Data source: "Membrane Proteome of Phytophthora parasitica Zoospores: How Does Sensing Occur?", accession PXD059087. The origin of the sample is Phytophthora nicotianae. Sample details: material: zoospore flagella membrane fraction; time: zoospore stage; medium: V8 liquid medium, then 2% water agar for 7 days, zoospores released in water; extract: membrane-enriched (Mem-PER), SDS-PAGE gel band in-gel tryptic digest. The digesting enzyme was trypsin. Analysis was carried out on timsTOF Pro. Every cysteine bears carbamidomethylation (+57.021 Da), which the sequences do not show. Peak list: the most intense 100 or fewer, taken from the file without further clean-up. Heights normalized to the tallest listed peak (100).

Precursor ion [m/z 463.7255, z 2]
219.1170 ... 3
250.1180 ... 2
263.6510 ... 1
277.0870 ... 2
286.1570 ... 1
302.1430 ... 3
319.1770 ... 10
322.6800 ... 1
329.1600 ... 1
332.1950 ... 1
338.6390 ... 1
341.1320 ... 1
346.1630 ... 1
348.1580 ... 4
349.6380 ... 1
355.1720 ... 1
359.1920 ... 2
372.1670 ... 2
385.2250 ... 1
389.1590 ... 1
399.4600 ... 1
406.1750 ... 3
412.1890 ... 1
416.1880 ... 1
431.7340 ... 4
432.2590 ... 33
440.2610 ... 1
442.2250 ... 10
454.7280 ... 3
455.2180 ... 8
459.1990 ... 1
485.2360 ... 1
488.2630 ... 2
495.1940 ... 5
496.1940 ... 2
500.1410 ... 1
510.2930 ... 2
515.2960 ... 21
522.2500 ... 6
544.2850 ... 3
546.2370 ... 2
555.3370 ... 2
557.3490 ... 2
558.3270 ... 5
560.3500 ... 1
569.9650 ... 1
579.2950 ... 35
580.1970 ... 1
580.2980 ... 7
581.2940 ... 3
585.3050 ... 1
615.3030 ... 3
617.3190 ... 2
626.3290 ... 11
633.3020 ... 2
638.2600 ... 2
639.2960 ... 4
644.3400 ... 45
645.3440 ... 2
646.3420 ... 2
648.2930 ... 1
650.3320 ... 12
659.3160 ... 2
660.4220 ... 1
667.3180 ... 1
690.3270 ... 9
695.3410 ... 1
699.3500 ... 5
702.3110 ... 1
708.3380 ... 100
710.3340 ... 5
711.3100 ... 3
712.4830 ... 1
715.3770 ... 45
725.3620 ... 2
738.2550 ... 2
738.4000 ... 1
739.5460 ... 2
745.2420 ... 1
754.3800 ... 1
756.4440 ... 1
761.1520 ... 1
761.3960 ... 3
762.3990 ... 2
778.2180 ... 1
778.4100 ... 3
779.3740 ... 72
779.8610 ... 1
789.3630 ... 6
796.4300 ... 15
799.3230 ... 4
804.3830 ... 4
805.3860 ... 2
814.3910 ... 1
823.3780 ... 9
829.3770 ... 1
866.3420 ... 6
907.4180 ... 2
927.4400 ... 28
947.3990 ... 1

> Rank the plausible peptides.
FAEM(+15.99)ISGR
Confidence: 99%

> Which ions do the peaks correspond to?
219.1170 = b2+, 277.0870 = internal EM(+15.99), 319.1770 = y3+, 346.1630 = y6-NH3++, 348.1580 = b3+, 432.2590 = y4+, 455.2180 = parent-NH3++, 495.1940 = b4+, 496.1940 = b4+ isotope, 515.2960 = y5-CH4SO+, 579.2950 = y5+, 580.2980 = y5+ isotope, 644.3400 = y6-CH4SO+, 645.3440 = y6-CH4SO+ isotope, 646.3420 = y6-CH4SO+ 2nd isotope, 690.3270 = y6-H2O+, 708.3380 = y6+, 715.3770 = y7-CH4SO+, 779.3740 = y7+

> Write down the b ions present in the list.
b2, b3 and b4.

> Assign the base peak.
m/z 708.3380 is due to y6+, that is, the last 6 residues (EMISGR), charge 1+.